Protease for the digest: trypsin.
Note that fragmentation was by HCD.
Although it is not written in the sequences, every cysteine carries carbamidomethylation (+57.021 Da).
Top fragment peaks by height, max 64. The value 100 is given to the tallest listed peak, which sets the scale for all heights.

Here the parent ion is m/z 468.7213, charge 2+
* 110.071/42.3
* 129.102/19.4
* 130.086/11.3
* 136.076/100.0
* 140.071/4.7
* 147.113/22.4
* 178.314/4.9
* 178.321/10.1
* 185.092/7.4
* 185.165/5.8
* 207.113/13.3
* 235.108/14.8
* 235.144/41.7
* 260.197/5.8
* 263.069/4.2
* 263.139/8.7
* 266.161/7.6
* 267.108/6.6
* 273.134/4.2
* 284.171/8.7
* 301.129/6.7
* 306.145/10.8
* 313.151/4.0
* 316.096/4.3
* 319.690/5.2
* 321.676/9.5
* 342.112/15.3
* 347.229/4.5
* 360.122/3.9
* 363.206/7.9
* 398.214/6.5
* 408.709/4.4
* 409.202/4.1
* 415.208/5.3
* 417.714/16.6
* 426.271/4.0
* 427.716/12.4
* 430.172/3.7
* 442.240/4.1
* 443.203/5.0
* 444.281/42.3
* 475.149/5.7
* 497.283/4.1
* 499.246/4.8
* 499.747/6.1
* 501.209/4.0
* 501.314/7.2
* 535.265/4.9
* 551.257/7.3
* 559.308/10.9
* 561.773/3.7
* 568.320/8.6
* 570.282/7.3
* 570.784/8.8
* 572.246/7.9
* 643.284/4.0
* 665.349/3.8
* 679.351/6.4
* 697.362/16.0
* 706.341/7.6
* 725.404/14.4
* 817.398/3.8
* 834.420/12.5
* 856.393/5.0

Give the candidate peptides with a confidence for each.
1. ETM[+15.9949]DPSLK | 0.99

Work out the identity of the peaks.
y1+ (147.113); y2+ (260.197); y3+ (347.229); y4+ (444.281); y5+ (559.308); y6+ (706.341); y1-H2O+ (129.102); y1-NH3+ (130.086); y4-H2O+ (426.271); b3-H2O+ (360.122); b4-H2O+ (475.149)